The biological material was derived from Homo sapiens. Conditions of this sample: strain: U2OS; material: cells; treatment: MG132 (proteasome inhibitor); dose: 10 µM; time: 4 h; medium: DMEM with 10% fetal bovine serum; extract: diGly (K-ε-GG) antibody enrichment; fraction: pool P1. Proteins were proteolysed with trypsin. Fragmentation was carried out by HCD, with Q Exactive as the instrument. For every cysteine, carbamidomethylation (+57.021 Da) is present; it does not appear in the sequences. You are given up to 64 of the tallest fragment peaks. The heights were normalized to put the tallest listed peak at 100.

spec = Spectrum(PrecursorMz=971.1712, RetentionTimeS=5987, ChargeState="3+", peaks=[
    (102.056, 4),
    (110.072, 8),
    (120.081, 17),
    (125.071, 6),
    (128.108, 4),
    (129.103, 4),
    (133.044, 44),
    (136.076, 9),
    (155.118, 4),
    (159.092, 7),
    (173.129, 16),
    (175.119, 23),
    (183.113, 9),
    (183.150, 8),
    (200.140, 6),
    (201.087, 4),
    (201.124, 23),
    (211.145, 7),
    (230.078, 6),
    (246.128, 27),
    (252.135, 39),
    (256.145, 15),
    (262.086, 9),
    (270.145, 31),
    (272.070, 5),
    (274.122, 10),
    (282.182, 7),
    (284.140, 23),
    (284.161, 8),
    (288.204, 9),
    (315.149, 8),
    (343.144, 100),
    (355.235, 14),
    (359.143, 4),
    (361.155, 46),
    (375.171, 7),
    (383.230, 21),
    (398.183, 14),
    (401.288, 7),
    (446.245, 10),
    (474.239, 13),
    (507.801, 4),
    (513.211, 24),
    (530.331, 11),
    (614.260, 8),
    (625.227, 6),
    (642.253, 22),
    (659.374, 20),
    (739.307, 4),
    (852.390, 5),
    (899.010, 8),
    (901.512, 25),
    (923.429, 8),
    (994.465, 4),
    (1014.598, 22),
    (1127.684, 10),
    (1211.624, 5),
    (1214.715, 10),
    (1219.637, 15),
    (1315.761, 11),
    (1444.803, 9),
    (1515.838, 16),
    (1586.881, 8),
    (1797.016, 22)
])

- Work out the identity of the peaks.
    102.056 immonium E
  133.044 immonium C(cam)
  159.092 immonium W
  173.129 a2
  175.119 y1
  183.113 b2-H2O
  183.150 internal-LP-CO
  201.087 internal-AE
  201.124 b2
  211.145 internal-LP
  230.078 internal-ND
  246.128 internal-CL-CO
  256.145 internal-PW-CO
  262.086 internal-TC
  274.122 internal-CL
  282.182 internal-PLA
  284.140 internal-PW
  288.204 y2
  343.144 b3-H2O
  361.155 b3
  375.171 internal-TCL
  398.183 internal-PWN
  401.288 y3
  446.245 a4
  474.239 b4
  507.801 y7(2+)
  513.211 internal-PWND
  530.331 y4
  642.253 internal-PWNDE
  659.374 y5
  739.307 internal-PWNDEP
  899.010 y15(2+)
  901.512 y6
  1014.598 y7
  1127.684 y8
  1214.715 y9
  1219.637 y20(2+)
  1315.761 y10
  1444.803 y11
  1515.838 y12
  1586.881 y13
  1797.016 y15

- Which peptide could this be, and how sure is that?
  VTCLPWNDEPLAAETSLLK(+114.04)EELLR
Conf.: 99%

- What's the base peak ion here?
  The peak at m/z 343.144 comes from b3-H2O, that is, the first 3 residues (VTC), charge 1+ after loss of water.

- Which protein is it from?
  Methylenetetrahydrofolate reductase (NADPH) (MTHFR, P42898), residues 450 to 473.

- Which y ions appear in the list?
  y1, y2, y3, y4, y5, y6, y7, y8, y9, y10, y11, y12, y13, y15 and y20.

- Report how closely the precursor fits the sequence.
  Error +4.1 ppm vs. calculated m/z 971.1672.